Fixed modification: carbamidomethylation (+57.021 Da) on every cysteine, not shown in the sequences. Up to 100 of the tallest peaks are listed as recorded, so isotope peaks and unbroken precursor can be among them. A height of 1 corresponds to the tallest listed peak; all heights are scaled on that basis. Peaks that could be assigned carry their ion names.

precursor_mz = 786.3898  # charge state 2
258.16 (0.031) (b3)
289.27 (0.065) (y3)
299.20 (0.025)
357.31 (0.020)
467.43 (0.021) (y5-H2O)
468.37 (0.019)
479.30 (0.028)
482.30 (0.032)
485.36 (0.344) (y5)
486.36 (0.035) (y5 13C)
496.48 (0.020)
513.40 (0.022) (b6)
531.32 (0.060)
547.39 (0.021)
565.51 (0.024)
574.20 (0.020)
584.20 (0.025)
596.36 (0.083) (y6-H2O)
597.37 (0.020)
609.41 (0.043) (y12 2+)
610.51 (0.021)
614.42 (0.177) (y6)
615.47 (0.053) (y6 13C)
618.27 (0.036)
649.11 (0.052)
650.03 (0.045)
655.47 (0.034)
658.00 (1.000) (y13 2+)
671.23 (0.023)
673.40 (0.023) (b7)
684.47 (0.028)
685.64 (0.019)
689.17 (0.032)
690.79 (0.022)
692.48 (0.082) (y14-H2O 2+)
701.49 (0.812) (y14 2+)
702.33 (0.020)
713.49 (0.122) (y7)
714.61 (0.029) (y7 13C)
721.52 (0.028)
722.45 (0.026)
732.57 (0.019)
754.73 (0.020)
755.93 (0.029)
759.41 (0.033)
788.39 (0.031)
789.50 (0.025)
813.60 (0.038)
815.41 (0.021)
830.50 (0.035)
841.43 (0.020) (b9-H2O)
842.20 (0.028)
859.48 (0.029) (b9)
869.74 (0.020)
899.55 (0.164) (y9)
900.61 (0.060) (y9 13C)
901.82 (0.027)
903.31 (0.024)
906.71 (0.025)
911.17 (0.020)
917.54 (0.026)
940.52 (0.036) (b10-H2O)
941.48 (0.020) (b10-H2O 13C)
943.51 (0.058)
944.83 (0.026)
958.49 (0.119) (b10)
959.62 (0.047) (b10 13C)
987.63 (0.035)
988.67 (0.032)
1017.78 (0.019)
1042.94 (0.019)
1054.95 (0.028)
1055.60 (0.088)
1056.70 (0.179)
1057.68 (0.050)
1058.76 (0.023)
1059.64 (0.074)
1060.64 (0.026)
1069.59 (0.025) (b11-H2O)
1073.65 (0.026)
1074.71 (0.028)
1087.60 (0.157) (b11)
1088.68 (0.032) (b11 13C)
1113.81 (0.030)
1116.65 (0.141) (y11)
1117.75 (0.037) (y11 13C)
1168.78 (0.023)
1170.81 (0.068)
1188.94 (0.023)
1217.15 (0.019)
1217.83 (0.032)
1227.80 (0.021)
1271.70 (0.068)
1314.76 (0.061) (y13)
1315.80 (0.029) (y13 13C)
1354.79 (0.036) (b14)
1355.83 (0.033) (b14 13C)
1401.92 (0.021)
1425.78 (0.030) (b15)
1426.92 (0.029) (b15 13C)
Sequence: AVSPTGCDAVEPVAAK [high]
PTMs: only the fixed ones; Matched intensity: 65%; Backbone bonds with an ion: 12 of 15; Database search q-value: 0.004; Neutral mass: 1570.765 Da; Peptide ends: one end was not made by the enzyme

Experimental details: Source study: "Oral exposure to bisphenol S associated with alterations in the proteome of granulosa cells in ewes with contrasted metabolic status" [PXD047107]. The sample comes from Ovis aries. Sample details: strain: Ile-de-France; material: granulosa cells from preovulatory follicles; fraction: gel band 1. The digest was prepared with trypsin. These spectra were measured on LTQ Orbitrap Velos. MS2 resolution: low (0.5 m/z tolerance).